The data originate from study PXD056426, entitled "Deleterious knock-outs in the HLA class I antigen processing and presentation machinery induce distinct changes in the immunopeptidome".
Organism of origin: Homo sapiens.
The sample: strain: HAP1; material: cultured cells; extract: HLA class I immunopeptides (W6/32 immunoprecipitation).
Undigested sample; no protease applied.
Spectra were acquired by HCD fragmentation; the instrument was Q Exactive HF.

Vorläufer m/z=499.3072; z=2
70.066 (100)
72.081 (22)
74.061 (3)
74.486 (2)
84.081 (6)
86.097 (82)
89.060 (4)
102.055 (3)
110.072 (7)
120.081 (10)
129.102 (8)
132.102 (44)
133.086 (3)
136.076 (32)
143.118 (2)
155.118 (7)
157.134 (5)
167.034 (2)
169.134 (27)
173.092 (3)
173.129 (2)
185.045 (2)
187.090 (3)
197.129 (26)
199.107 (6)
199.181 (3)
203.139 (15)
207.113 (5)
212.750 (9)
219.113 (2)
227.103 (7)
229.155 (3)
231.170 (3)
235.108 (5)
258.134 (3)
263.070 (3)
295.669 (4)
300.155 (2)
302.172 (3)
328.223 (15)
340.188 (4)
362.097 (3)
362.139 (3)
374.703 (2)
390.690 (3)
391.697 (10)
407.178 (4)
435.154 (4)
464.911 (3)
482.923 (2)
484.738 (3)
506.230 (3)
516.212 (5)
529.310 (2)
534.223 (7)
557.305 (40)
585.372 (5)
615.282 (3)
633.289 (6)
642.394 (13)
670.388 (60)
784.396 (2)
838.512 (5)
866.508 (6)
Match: TLLREGPVL (prob. 75%)
Fragment assignments:
70.066  immonium P
72.081  immonium V
74.061  a1
86.097  immonium L/I
102.055  immonium E
132.102  y1
197.129  b2-H2O
231.170  y2
328.223  b3
642.394  a6
670.388  b6
838.512  a8
866.508  b8